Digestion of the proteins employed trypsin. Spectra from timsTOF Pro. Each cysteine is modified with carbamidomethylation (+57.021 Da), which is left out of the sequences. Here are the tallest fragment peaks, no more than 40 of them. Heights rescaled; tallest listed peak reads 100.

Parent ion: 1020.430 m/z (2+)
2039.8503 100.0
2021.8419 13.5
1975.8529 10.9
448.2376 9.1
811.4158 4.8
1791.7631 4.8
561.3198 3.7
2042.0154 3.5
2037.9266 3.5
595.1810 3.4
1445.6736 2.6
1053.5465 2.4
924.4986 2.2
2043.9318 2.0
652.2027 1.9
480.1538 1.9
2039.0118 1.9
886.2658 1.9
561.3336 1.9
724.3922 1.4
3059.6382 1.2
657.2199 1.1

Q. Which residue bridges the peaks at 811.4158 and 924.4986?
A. The observed gap, 113.0828, agrees with the residue mass of leucine or isoleucine (L/I), 113.0841.

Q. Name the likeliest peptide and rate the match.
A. M[Oxidation]TCADGSM[Oxidation]TELSYISVDK
Certainty: 99%

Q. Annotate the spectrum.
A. p 2039.8503 | y(4) 448.2376 | y(7) 811.4158 | y(16) 1791.7631 | y(5) 561.3198 | b(5) 595.1810 | y(13) 1445.6736 | y(9) 1053.5465 | y(8) 924.4986 | b(6) 652.2027 | b(4) 480.1538 | b(8) 886.2658

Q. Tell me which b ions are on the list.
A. b4, b5, b6 and b8.

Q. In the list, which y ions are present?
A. y4, y5, y7, y8, y9, y13 and y16.